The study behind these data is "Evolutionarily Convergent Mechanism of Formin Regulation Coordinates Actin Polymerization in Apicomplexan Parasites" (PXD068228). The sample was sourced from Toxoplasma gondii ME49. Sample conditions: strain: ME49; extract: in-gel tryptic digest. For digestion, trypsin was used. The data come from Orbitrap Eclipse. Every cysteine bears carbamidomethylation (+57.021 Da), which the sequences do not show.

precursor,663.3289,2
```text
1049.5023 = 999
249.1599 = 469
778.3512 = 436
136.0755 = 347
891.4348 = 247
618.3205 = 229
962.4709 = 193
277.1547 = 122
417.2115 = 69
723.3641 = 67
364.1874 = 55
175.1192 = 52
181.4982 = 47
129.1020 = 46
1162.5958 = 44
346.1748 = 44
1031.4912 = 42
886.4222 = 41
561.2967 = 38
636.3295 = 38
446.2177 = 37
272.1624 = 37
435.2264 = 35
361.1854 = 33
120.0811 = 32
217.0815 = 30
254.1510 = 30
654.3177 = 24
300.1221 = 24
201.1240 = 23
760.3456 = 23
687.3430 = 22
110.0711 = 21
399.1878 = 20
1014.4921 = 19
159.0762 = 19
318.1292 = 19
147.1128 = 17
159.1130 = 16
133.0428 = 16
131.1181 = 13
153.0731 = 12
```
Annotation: 133.0428 [Imm-C(cam)], 136.0755 [Imm-Y], 159.0762 [int. SA], 175.1192 [y1], 201.1240 [int. IS], 249.1599 [a2], 254.1510 [int. ISA-H2O], 272.1624 [int. ISA], 277.1547 [b2], 346.1748 [b3-H2O], 361.1854 [y3], 364.1874 [b3], 417.2115 [b4-H2O], 435.2264 [b4], 446.2177 [y8 2+], 561.2967 [y5], 618.3205 [y6], 654.3177 [precursor-H2O 2+], 760.3456 [y7-H2O], 778.3512 [y7], 891.4348 [y8], 962.4709 [y9], 1031.4912 [y10-H2O], 1049.5023 [y10], 1162.5958 [y11]
First choice: YISALCGSLGER (99%)
Calculated monoisotopic mass: 1324.6445 Da
Precursor error: -1.0 ppm
Matched intensity: 88%
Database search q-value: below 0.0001
From protein: N-acyl-phosphatidylethanolamine-hydrolyzing phospholipase D family protein (TGME49_320490, A0A125YX08)
Protein positions: 507-518
Species: Toxoplasma gondii
Probable second peptide in the scan: SETVLSQGTAQYSSLSSSR (3+), giving 217.0815 [b2], 318.1292 [b3], 636.3295 [y6], 723.3641 [y7], 886.4222 [y8], 1014.4921 [y9]